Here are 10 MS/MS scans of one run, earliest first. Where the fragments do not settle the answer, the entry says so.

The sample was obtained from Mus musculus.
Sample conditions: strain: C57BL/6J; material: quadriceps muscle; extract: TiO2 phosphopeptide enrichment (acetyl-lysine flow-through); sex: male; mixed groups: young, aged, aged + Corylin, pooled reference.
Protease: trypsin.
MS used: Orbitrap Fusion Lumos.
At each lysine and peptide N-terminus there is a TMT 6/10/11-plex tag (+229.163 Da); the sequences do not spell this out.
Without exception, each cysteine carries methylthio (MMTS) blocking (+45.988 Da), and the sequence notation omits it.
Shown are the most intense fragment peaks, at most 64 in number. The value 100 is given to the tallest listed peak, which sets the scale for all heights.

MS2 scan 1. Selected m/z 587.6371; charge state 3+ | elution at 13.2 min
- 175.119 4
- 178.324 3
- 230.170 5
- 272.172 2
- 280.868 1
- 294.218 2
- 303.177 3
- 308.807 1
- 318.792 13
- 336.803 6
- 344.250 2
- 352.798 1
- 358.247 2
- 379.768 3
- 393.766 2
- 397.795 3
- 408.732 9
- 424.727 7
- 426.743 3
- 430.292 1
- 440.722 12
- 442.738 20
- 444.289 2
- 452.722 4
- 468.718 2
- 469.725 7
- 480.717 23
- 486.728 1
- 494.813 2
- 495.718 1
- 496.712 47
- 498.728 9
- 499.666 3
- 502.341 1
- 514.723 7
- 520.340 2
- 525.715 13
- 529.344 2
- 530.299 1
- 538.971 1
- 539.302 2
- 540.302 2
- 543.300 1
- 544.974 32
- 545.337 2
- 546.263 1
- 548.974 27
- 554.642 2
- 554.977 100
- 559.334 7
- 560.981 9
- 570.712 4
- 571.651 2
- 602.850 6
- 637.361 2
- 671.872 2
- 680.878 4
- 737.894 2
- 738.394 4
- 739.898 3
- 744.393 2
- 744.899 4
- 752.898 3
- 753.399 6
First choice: unknown

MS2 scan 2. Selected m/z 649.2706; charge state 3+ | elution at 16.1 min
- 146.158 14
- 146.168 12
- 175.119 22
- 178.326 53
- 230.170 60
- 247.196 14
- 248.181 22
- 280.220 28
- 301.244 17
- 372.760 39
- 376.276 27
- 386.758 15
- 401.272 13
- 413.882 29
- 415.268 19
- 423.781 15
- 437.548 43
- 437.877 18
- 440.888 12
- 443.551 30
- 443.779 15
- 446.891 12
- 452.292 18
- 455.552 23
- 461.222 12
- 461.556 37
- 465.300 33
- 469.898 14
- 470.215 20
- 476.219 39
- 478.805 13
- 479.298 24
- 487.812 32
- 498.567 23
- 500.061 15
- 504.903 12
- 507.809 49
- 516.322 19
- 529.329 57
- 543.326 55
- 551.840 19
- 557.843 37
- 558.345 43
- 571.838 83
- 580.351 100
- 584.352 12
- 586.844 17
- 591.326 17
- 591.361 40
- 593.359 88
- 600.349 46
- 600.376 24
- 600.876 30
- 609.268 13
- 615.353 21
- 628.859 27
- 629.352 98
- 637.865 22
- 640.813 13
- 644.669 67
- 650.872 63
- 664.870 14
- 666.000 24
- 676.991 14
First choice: unidentified

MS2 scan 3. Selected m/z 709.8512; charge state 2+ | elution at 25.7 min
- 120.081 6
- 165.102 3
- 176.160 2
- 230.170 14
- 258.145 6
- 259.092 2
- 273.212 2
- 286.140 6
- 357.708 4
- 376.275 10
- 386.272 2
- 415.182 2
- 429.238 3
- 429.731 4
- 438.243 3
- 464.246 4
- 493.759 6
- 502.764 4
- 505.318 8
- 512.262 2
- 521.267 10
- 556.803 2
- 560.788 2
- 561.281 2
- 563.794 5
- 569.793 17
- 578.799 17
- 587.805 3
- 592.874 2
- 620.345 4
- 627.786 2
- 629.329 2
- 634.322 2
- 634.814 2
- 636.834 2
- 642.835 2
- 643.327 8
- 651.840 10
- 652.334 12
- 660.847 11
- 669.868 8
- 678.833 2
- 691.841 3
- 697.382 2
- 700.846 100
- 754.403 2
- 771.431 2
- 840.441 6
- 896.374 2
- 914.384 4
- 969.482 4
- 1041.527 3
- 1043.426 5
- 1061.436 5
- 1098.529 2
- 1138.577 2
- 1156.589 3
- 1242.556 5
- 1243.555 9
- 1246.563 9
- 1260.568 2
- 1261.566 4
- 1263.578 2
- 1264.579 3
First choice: no reliable match

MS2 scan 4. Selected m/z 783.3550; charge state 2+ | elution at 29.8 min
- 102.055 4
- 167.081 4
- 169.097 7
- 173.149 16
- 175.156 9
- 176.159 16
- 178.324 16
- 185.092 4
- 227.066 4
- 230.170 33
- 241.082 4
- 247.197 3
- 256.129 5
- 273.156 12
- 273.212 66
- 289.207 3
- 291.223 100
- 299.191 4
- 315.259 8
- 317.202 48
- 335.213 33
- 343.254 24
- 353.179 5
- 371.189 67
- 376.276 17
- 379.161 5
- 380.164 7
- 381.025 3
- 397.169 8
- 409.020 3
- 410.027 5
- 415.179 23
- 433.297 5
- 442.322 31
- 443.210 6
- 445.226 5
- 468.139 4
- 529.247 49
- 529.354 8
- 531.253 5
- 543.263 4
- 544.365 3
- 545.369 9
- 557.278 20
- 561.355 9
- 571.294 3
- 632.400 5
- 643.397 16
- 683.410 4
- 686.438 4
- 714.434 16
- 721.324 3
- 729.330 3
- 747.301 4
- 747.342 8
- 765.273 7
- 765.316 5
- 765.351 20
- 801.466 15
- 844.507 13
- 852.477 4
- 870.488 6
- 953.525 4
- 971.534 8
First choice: none found

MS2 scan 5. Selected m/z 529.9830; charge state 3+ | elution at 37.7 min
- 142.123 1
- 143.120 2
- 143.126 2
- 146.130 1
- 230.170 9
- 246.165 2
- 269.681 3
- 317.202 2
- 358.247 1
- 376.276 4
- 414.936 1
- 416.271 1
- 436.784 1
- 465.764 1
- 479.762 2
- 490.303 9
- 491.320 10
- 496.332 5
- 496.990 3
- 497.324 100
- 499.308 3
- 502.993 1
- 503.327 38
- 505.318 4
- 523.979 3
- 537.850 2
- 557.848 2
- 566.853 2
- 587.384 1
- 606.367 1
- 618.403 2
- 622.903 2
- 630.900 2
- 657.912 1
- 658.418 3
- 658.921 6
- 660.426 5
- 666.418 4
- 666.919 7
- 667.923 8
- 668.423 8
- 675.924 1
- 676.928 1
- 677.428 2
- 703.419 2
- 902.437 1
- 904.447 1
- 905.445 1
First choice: no peptide assigned

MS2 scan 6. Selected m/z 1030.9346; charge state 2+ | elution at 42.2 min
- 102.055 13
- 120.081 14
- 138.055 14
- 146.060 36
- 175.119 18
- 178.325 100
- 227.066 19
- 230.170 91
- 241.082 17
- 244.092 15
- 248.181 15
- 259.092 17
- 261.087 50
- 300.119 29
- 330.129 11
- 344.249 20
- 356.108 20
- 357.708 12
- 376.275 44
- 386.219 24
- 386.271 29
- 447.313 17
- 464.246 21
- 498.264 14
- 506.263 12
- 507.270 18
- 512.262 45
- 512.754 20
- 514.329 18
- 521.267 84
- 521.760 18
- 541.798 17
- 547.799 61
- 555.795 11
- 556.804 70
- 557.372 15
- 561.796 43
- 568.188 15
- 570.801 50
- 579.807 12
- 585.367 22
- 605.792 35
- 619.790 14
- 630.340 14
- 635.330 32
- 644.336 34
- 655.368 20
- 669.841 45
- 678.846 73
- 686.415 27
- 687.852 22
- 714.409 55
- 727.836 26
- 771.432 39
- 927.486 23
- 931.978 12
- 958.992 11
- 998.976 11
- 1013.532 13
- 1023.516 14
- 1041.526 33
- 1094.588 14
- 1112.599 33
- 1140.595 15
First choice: none found

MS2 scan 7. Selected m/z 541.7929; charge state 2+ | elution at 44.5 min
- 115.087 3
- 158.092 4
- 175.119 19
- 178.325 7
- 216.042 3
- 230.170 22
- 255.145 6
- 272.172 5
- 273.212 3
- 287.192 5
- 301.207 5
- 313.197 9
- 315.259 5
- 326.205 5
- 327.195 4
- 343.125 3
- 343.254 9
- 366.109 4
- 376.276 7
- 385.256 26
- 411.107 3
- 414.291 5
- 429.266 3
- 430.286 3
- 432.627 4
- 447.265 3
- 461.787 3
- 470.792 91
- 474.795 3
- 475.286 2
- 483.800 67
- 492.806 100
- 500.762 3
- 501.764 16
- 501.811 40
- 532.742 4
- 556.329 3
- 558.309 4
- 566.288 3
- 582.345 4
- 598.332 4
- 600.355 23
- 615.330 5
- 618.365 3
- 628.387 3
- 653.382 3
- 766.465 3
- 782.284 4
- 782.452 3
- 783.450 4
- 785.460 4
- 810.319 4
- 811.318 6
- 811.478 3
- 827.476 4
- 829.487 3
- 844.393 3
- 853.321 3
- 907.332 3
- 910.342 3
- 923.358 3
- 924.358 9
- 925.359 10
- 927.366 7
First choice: unassigned

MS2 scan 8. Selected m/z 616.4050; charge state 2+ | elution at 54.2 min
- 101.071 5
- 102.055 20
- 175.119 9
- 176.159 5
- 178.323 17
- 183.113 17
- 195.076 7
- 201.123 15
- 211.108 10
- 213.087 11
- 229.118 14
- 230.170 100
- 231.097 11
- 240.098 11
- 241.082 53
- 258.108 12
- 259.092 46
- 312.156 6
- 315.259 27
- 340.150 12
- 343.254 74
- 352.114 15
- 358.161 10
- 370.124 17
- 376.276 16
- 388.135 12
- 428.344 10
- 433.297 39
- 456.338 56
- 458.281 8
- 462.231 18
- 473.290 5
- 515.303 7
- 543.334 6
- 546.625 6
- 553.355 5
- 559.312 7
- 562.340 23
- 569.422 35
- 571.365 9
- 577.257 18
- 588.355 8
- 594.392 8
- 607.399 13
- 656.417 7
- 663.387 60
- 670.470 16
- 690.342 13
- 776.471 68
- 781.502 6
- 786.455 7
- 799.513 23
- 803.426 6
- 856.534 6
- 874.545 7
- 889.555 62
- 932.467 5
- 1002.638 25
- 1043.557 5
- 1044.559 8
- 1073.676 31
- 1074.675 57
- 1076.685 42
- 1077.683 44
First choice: LILTEGK
Match confidence: strong, 85%
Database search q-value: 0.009
Order taken from the database: none
Peak annotations: imm E 102.055 | TE-H2O internal 213.087 | cleaved tag 230.170 | TE internal 231.097 | a1 315.259 | b1 343.254 | y1 376.276 | a2 428.344 | y2 433.297 | b2 456.338 | y3 562.340 | b3 569.422 | prec-H2O++ 607.399 | y4 663.387 | b4 670.470 | y5 776.471 | b5-H2O 781.502 | b5 799.513 | b6 856.534 | y6 889.555

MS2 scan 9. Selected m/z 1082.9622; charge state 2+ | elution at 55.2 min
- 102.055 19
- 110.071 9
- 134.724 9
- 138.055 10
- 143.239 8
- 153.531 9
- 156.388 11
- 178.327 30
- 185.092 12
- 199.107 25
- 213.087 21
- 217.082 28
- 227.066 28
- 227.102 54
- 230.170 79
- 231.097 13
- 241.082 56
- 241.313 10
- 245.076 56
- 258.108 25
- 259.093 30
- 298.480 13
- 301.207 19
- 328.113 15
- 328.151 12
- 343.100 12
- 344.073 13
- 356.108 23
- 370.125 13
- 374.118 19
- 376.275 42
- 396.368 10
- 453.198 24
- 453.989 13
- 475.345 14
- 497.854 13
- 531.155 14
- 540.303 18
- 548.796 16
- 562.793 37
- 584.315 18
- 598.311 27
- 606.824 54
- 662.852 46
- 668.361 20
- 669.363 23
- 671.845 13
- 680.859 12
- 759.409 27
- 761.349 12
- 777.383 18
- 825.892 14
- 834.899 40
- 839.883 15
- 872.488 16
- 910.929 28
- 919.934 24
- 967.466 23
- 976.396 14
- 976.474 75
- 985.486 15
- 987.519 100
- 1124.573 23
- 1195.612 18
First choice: none found

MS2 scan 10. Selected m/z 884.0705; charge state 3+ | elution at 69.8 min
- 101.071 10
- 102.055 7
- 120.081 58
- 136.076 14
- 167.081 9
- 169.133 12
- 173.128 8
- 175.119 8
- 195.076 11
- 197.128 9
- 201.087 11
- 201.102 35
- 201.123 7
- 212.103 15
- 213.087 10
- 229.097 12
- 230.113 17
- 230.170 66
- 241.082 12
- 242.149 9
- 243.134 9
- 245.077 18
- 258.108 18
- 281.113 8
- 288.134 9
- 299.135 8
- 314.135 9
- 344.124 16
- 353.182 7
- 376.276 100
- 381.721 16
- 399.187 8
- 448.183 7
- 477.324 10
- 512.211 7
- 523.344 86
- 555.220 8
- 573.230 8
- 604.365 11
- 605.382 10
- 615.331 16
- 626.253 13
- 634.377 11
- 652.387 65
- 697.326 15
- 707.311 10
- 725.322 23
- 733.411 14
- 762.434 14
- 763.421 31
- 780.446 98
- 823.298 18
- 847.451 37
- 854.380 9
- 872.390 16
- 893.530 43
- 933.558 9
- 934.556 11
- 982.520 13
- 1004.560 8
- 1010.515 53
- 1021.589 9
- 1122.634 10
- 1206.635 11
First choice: unidentified